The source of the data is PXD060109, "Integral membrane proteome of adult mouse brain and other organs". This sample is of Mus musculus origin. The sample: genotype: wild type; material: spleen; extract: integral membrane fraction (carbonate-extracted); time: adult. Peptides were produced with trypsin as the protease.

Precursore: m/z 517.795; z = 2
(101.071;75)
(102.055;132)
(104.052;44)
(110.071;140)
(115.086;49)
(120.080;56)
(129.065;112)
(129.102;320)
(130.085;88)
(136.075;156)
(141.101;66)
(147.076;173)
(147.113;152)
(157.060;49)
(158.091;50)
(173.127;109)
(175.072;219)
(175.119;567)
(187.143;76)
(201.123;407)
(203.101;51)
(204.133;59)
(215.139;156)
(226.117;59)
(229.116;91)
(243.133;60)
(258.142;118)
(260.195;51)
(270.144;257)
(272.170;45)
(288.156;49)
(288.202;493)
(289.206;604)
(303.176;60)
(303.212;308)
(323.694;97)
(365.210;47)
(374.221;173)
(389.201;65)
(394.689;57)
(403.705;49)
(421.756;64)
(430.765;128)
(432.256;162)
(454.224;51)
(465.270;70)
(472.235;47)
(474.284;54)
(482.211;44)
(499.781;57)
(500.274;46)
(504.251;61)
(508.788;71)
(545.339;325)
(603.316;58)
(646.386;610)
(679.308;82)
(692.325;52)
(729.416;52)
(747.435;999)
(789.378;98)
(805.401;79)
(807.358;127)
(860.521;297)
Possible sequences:
- SSLTTIEKR, probability 0.99
PTMs: none
Molecular formula: C43H79N13O16
Calculated monoisotopic mass: 1033.5768 Da
Matched intensity: 62%
Protein match: Solute carrier organic anion transporter family member 2A1 (Slco2a1, Q9EPT5)
Residues: 54-62
Observed mass: 1033.575 Da
Order taken from the database: none
Assigned peaks: 175.12 (y1+) | 303.21 (y2+) | 432.26 (y3+) | 545.34 (y4+) | 646.39 (y5+) | 323.69 (y5++) | 747.44 (y6+) | 374.22 (y6++) | 860.52 (y7+) | 430.77 (y7++) | 474.28 (y8++) | 175.07 (b2+) | 288.16 (b3+) | 389.20 (b4+) | 158.09 (y1-NH3+) | 729.42 (y6-H2O+) | 365.21 (y6-H2O++) | 421.76 (y7-H2O++) | 465.27 (y8-H2O++) | 157.06 (b2-H2O+) | 270.14 (b3-H2O+) | 472.24 (b5-H2O+) | 147.08 (a2+) | 508.79 (prec-H2O++) | 173.13 (int SL-CO) | 187.14 (int LT-CO) | 201.12 (int SL) | 203.10 (int TT) | 215.14 (int LT) | 243.13 (int IE) | 102.06 (imm E)